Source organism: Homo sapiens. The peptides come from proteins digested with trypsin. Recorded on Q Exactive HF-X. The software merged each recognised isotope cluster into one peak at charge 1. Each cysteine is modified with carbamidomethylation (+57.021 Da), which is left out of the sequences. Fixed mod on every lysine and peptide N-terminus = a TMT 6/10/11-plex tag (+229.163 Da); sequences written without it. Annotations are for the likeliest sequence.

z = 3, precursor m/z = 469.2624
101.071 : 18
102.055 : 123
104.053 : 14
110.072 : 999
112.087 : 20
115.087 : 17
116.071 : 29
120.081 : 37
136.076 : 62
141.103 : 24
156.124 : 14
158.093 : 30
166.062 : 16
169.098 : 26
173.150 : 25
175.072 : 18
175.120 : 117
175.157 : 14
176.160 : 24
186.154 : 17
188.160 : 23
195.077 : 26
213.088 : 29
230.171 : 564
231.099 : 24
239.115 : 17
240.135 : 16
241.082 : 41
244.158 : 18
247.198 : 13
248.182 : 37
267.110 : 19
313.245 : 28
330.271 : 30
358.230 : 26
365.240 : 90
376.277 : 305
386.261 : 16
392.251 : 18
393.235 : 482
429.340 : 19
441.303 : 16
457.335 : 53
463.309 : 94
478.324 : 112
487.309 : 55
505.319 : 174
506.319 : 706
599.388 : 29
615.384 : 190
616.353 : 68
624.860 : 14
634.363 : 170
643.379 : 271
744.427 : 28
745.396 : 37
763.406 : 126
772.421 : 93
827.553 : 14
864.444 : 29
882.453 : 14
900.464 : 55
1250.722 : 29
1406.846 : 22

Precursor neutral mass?
The expression (m/z − 1.00728) × 3 evaluates to 1404.765 Da.

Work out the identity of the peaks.
376.28 -> y1 | 505.32 -> y2 | 634.36 -> y3 | 763.41 -> y4 | 900.46 -> y5 | 393.24 -> b1 | 506.32 -> b2 | 643.38 -> b3 | 772.42 -> b4 | 487.31 -> y2-H2O | 244.16 -> y2-H2O^2 | 616.35 -> y3-H2O | 745.40 -> y4-H2O | 882.45 -> y5-H2O | 365.24 -> a1 | 478.32 -> a2 | 615.38 -> a3 | 744.43 -> a4 | 239.12 -> HE-CO internal | 267.11 -> HE internal | 102.06 -> Imm-E | 110.07 -> Imm-H | 136.08 -> Imm-Y | 230.17 -> tag ion

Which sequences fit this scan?
YLHEEEK (confidence 99%)

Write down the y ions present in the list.
y1, y2, y3, y4 and y5.